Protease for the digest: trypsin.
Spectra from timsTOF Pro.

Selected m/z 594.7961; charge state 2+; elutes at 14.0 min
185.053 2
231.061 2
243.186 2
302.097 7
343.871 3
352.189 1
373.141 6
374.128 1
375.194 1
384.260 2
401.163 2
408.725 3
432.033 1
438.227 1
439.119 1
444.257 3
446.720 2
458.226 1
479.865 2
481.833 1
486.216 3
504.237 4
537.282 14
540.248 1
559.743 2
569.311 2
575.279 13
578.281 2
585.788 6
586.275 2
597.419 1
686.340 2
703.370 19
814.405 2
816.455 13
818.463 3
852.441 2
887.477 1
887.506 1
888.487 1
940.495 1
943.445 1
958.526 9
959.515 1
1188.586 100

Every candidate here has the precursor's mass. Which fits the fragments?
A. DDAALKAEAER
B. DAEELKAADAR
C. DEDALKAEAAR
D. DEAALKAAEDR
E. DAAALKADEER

A
The b and y ion matches total 16 for A, 3 for B, 2 for C, 1 for D and 1 for E.

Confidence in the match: 0.99
Marked peaks: {"231.061": "b2", "302.097": "b3", "352.189": "y6²⁺", "373.141": "b4", "375.194": "y3", "384.260": "AALK internal", "401.163": "AEAE internal", "408.725": "y7²⁺", "444.257": "y8²⁺", "458.226": "a5", "486.216": "b5", "504.237": "y4", "537.282": "y10²⁺", "575.279": "y5", "585.788": "parent-H2O²⁺", "586.275": "parent-NH3²⁺", "686.340": "y6-NH3", "703.370": "y6", "814.405": "b8", "816.455": "y7", "887.506": "y8", "958.526": "y9", "1188.586": "parent"}